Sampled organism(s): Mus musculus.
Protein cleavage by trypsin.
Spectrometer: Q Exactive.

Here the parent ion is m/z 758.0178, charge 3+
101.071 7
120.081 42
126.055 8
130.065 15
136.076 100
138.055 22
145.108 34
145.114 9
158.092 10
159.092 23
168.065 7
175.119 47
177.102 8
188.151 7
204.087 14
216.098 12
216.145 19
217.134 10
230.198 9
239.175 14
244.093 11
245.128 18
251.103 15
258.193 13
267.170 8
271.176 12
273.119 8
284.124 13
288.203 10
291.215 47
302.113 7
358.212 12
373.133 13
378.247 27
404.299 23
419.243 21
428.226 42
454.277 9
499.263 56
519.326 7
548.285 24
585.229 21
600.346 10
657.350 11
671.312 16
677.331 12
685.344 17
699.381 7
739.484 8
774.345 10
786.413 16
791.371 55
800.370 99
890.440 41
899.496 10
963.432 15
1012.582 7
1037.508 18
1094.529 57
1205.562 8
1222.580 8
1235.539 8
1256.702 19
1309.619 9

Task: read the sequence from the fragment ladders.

The precursor has m/z 758.0178 and charge 3+, which gives a neutral mass of 2271.032 Da.

Take water plus a proton (19.018) as the start and read the y series from the C-terminus:
y1 175.119: +156.101 = R
y2 288.203: +113.084 = L/I
y3 419.243: +131.040 = M
y4 548.285: +129.042 = E
y5 677.331: +129.046 = E
y6 791.371: +114.040 = N
y7 890.440: +99.069 = V
y8 1037.508: +147.068 = F
y9 1094.529: +57.021 = G
y10 1222.580: +128.051 = Q
y11 1309.619: +87.039 = S
Interval from the last y ion to the full peptide (MH+): 962.42 = a gap, not read here

The b ladder begins at 1.007 (a proton) and is read from the N-terminus:
b1 216.145: +215.138 = A with the terminal +144.10
b3 428.226: +212.081 = a gap that fits D + P (order open)
b4 499.263: +71.037 = A
b5 685.344: +186.081 = W
b6 800.370: +115.026 = D
b7 963.432: +163.062 = Y
b? 1235.539: +272.107 = a gap, not read here

Reading, N- to C-terminus: [iTRAQ4plex]-A[gap 212.081]AWDYSQGFVNEEMLR (unresolved stretches are given as masses). Any L could be I.

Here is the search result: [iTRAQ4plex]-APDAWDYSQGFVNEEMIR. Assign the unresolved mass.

Gap 212.081 -> PD (212.080)
Whole peptide: calculated 2271.039 Da, measured 2271.032.

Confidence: high
Identified fragments: {"175.119": "y1", "288.203": "y2", "419.243": "y3", "548.285": "y4", "677.331": "y5", "791.371": "y6", "890.440": "y7", "1037.508": "y8", "1094.529": "y9", "1222.580": "y10", "1309.619": "y11", "216.145": "b1", "428.226": "b3", "499.263": "b4", "685.344": "b5", "800.370": "b6", "963.432": "b7", "1235.539": "b10", "158.092": "y1-NH3", "271.176": "y2-NH3", "774.345": "y6-NH3", "1205.562": "y10-NH3", "188.151": "a1", "657.350": "a5", "216.098": "int SQ", "244.093": "int NE", "251.103": "int YS", "273.119": "int SQG", "284.124": "int PDA", "302.113": "int WD", "373.133": "int NEE", "585.229": "int PDAWD", "101.071": "imm. Q", "120.081": "imm. F", "136.076": "imm. Y", "159.092": "imm. W", "145.108": "cleaved tag"}